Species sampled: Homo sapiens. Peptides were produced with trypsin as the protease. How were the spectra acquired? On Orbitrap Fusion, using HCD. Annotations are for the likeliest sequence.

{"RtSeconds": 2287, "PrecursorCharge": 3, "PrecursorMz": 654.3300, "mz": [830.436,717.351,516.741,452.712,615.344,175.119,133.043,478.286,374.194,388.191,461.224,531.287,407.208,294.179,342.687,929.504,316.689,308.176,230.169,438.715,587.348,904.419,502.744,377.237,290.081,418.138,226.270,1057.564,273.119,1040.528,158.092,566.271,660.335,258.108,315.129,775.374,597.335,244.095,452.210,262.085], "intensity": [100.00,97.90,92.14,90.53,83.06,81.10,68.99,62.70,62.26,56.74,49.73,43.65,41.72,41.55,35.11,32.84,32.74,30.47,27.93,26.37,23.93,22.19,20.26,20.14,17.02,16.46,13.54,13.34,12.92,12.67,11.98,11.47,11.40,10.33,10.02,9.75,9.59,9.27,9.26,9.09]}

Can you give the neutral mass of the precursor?
1959.968 Da, from (m/z − 1.00728) × 3.

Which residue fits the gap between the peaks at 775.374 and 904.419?
A gap of 129.045 fits glutamate (E), residue mass 129.043.

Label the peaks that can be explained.
175.12: y1 +R, 531.29: y5, 660.34: y6 +E, 717.35: y7 +G, 830.44: y8 +L, 929.50: y9 +V, 1057.56: y10 +Q, 377.24: b1 +[+229.1629]-F, 478.29: b2 +T, 615.34: b3 +H, 308.18: b3++, 775.37: b4 +C[+57.0215], 388.19: b4++, 904.42: b5 +E, 452.71: b5++, 516.74: b6++ +Q, 566.27: b7++ +V, 158.09: y1-NH3, 273.12: y2-NH3, 407.21: y8-NH3++, 1040.53: y10-NH3, 597.34: b3-H2O, 587.35: a3, 258.11: int. EQ, 262.09: int. C[+57.0215]E-CO, 290.08: int. C[+57.0215]E, 315.13: int. GEGA, 418.14: int. C[+57.0215]EQ, 133.04: immonium C(cam), 230.17: tag ion

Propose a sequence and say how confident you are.
1) [+229.1629]-FTHC[+57.0215]EQVLGEGALDR (prob. 99%)

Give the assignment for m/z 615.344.
The ion b3 gives the peak at m/z 615.344; it corresponds to the first 3 residues (FTH), charge 1+.

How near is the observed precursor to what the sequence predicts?
The theoretical value, m/z 654.3298, yields a relative error of +0.3 ppm.